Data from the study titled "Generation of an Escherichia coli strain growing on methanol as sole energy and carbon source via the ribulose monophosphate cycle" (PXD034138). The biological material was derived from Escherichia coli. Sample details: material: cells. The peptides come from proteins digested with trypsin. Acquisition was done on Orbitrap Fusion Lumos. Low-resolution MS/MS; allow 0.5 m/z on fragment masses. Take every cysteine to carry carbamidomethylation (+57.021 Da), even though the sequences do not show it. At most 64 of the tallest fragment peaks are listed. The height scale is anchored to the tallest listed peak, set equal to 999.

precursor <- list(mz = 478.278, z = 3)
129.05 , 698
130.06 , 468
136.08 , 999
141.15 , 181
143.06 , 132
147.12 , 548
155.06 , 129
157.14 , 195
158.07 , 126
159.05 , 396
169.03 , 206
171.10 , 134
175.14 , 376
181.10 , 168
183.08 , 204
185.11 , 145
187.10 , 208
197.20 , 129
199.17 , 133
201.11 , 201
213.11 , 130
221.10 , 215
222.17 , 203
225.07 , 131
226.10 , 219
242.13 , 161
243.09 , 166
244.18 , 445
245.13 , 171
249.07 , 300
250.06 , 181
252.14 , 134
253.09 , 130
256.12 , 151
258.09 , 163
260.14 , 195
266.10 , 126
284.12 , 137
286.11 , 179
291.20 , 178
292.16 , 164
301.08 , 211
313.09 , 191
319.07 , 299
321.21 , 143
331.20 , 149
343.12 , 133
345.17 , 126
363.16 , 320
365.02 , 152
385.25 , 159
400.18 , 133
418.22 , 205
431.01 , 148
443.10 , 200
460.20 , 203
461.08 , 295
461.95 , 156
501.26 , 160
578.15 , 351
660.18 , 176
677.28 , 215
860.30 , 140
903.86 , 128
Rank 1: TNKVSLIVCSALK
How sure: 99%
Modifications: only the fixed ones | Calculated monoisotopic mass: 1431.8119 Da | Matched intensity: 23% | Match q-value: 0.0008 | Protein match: Thermoresistant gluconokinase (gntK, P46859) | Order taken from the database: T1-V4, S5-I7
Marked peaks: 129.05 (y1-H2O), 147.12 (y1), 242.13 (y2-H2O), 243.09 (y2-NH3), 260.14 (y2), 313.09 (y3-H2O or b6-H2O++), 331.20 (y3), 400.18 (y4-H2O), 418.22 (y4), 443.10 (b4), 578.15 (y5), 677.28 (y6)